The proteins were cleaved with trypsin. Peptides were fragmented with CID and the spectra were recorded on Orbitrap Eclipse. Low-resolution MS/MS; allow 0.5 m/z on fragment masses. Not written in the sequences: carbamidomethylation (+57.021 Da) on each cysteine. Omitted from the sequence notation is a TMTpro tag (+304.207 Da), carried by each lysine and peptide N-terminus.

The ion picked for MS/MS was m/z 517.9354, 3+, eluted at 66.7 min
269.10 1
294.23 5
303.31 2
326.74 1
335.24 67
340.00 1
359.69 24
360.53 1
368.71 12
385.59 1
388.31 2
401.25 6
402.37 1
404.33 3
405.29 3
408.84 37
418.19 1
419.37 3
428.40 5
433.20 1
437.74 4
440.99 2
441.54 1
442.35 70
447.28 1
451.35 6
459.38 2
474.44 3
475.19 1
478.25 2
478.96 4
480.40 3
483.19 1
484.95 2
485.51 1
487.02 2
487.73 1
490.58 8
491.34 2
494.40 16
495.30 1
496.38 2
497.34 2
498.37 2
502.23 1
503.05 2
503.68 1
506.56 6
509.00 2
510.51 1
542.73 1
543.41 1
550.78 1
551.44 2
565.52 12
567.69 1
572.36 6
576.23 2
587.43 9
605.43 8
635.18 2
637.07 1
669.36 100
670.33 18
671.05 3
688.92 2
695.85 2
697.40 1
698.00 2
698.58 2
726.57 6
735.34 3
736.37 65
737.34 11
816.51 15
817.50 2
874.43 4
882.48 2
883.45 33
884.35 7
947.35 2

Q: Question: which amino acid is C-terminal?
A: Arginine, written R.

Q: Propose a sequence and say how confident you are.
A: NVSMFPGNPER
Confidence: 0.99
Other candidates: none found

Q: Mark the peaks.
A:
  401.25 y3 +PER
  572.36 y5 +GN
  669.36 y6 +P
  335.24 y6 2+
  816.51 y7 +F
  408.84 y7 2+
  947.35 y8 +M
  474.44 y8 2+
  419.37 b1 +N
  605.43 b3 +VS
  736.37 b4 +M
  368.71 b4 2+
  883.45 b5 +F
  442.35 b5 2+
  587.43 b3-H2O
  490.58 b6 2+ or a2
  402.37 y3 isotope
  670.33 y6 isotope
  737.34 b4 isotope
  817.50 y7 isotope
  884.35 b5 isotope

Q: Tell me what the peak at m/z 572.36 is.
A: m/z 572.36 is identified as y5, representing the last 5 residues (GNPER), charge 1+.

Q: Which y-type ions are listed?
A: y3, y5, y6, y7 and y8.

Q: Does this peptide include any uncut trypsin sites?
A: No missed sites.

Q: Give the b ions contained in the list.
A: b1, b3, b4 and b5.